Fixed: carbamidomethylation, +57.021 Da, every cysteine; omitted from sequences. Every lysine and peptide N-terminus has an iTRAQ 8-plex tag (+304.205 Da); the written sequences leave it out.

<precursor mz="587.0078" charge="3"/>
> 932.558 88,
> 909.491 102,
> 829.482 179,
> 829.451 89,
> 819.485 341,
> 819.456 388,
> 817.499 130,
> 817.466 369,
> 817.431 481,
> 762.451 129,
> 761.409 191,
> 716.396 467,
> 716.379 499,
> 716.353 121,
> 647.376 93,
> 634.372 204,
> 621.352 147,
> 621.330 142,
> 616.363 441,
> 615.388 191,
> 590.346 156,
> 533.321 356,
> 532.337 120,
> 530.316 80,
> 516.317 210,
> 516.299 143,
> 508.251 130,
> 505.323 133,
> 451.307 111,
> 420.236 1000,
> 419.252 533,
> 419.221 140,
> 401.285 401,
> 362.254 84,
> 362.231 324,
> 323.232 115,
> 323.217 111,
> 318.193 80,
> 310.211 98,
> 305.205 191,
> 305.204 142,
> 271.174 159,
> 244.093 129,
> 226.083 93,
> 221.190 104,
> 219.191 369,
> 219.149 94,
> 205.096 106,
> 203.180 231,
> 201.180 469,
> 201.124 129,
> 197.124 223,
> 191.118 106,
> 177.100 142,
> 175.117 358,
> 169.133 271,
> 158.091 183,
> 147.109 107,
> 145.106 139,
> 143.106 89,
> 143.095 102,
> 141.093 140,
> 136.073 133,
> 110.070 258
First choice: GPAADLIPVLFGER, probability 0.99
Molecular formula: C74[13C]7H131N20[15N]O22
Calculated mass: 1757.9983 Da
Precursor error: +1.9 ppm
Bond coverage: 8 of 13
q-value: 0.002
Neutral mass: 1758.002 Da
Order not fixed by the main ion series: P2-A3, A4-D5, P8-V9, F11-E13
Peak annotations:
> 932.558 88 (none),
> 909.491 102 (none),
> 829.482 179 (b6),
> 829.451 89 (none),
> 819.485 341 (none),
> 819.456 388 (none),
> 817.499 130 (none),
> 817.466 369 (y7),
> 817.431 481 (none),
> 762.451 129 (none),
> 761.409 191 (none),
> 716.396 467 (b5),
> 716.379 499 (none),
> 716.353 121 (none),
> 647.376 93 (none),
> 634.372 204 (none),
> 621.352 147 (none),
> 621.330 142 (y5),
> 616.363 441 (none),
> 615.388 191 (none),
> 590.346 156 (none),
> 533.321 356 (none),
> 532.337 120 (none),
> 530.316 80 (b3),
> 516.317 210 (none),
> 516.299 143 (none),
> 508.251 130 (y4),
> 505.323 133 (none),
> 451.307 111 (none),
> 420.236 1000 (none),
> 419.252 533 (none),
> 419.221 140 (none),
> 401.285 401 (none),
> 362.254 84 (none),
> 362.231 324 (b1),
> 323.232 115 (none),
> 323.217 111 (none),
> 318.193 80 (none),
> 310.211 98 (none),
> 305.205 191 (none),
> 305.204 142 (none),
> 271.174 159 (none),
> 244.093 129 (none),
> 226.083 93 (none),
> 221.190 104 (none),
> 219.191 369 (none),
> 219.149 94 (none),
> 205.096 106 (none),
> 203.180 231 (none),
> 201.180 469 (none),
> 201.124 129 (none),
> 197.124 223 (none),
> 191.118 106 (none),
> 177.100 142 (none),
> 175.117 358 (y1),
> 169.133 271 (none),
> 158.091 183 (y1-NH3),
> 147.109 107 (none),
> 145.106 139 (none),
> 143.106 89 (none),
> 143.095 102 (none),
> 141.093 140 (none),
> 136.073 133 (none),
> 110.070 258 (none)

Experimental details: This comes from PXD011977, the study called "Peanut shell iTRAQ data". Organism(s): Arachis hypogaea. Sample details: run type: fraction series; material: shell; extract: high-pH reversed-phase peptide fraction; itraq channels: mixed treatment conditions. Cleaved with trypsin. Run on TripleTOF 5600.